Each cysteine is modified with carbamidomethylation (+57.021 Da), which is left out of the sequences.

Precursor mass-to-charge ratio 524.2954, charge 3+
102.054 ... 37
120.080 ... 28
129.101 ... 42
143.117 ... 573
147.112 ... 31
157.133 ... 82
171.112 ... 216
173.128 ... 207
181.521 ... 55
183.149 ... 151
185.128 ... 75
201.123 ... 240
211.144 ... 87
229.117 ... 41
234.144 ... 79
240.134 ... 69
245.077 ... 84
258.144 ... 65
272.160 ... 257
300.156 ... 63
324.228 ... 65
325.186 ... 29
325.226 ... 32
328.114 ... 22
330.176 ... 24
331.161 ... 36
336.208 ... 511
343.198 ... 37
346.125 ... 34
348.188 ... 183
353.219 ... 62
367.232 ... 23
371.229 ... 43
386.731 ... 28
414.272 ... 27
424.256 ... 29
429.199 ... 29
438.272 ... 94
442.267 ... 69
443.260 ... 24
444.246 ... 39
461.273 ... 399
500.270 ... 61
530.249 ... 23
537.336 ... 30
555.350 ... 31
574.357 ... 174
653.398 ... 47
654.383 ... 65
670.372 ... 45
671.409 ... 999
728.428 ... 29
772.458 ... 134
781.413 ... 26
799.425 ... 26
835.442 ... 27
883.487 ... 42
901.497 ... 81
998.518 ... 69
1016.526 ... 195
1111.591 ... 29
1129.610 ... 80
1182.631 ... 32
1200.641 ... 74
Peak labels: 147.112: y(1)+ | 234.144: y(2)+ | 348.188: y(3)+ | 461.273: y(4)+ | 574.357: y(5)+ | 671.409: y(6)+ | 336.208: y(6)++ | 772.458: y(7)+ | 386.731: y(7)++ | 901.497: y(8)+ | 1016.526: y(9)+ | 1129.610: y(10)+ | 1200.641: y(11)+ | 171.112: b(2)+ | 258.144: b(3)+ | 371.229: b(4)+ | 442.267: b(5)+ | 555.350: b(6)+ | 670.372: b(7)+ | 799.425: b(8)+ | 129.101: y(1)-H2O+ | 330.176: y(3)-H2O+ | 331.161: y(3)-NH3+ | 443.260: y(4)-H2O+ | 444.246: y(4)-NH3+ | 653.398: y(6)-H2O+ | 654.383: y(6)-NH3+ | 883.487: y(8)-H2O+ | 998.518: y(9)-H2O+ | 1111.591: y(10)-H2O+ | 1182.631: y(11)-H2O+ | 240.134: b(3)-H2O+ | 353.219: b(4)-H2O+ | 424.256: b(5)-H2O+ | 537.336: b(6)-H2O+ | 781.413: b(8)-H2O+ | 143.117: a(2)+ | 414.272: a(5)+ | 157.133: internal LA-CO | 173.128: internal SL-CO | 183.149: internal PI-CO | 185.128: internal LA | 201.123: internal SL | 211.144: internal PI | 229.117: internal LD | 245.077: internal DE | 272.160: internal SLA | 300.156: internal ALD | 324.228: internal PIL | 328.114: internal DET-H2O | 346.125: internal DET | 429.199: internal ALDE | 438.272: internal PILN | 102.054: immonium E
Best candidate: AVSLALDETPILNSK
Probability correct: 99%
Next best: nothing close
Molecular formula: C69H119N17O24
Calculated monoisotopic mass: 1569.8614 Da
Precursor error: +1.9 ppm
Explained intensity: 95%
Protein match: Dihydrolipoamide acetyltransferase component of pyruvate dehydrogenase complex (TGME49_319920, A0A125YJJ9)
Location: 493-507
Observed mass: 1569.864 Da

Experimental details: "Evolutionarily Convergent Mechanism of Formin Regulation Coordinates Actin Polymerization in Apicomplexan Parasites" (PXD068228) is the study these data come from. The sample was obtained from Toxoplasma gondii ME49. Experimental condition: strain: ME49; extract: in-gel tryptic digest. Peptides were generated by digestion with trypsin. Spectra from Orbitrap Eclipse.